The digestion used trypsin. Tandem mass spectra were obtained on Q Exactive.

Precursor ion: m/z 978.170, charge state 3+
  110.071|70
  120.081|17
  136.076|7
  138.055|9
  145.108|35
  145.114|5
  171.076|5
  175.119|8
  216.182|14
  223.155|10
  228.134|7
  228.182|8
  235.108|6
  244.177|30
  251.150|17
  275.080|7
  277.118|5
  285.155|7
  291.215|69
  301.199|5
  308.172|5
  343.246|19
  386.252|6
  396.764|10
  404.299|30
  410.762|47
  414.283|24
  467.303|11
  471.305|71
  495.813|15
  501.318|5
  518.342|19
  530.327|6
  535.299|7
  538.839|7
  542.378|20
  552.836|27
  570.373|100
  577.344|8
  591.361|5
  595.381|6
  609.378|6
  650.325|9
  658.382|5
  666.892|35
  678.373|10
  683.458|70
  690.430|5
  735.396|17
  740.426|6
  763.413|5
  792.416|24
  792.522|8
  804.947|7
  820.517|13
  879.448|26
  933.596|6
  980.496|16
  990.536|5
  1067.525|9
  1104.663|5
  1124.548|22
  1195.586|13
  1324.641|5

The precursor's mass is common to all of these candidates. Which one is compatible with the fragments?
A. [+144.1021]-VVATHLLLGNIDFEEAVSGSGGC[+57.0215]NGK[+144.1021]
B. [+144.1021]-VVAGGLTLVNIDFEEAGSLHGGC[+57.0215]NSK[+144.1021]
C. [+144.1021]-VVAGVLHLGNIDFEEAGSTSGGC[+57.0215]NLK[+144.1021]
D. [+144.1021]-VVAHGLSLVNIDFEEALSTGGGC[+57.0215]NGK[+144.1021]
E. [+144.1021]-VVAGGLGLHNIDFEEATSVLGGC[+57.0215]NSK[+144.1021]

Option C, [+144.1021]-VVAGVLHLGNIDFEEAGSTSGGC[+57.0215]NLK[+144.1021]. Matched ions (b and y): 4 for A, 5 for B, 28 for C, 4 for D and 6 for E.

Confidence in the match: almost certain
Fragment matches: 570.37 is b5, 471.31 is b4, 683.46 is b6, 110.07 is immonium H, 291.22 is y1, 410.76 is b7^2+, 145.11 is whole tag, 666.89 is b12^2+, 404.30 is y2, 244.18 is b1, 552.84 is b10^2+, 879.45 is y7, 792.42 is y6, 414.28 is b3, 1124.55 is y10, 542.38 is a5, 343.25 is b2, 518.34 is y3, 251.15 is LH internal, 120.08 is immonium F, 735.40 is y5, 980.50 is y8, 495.81 is b9^2+, 216.18 is a1, 820.52 is b7, 1195.59 is y11, 467.30 is b8^2+, 678.37 is y4, 223.16 is LH-CO internal, 1067.53 is y9, 792.52 is a7, 285.16 is LGN internal, 228.13 is NI internal, 804.95 is b14^2+, 275.08 is C[+57.0215]N internal, 609.38 is b11^2+, 740.43 is b13^2+, 933.60 is b8, 277.12 is FE internal, 501.32 is y3-NH3, 1104.66 is b10, 308.17 is HLG internal, 658.38 is b12-NH3^2+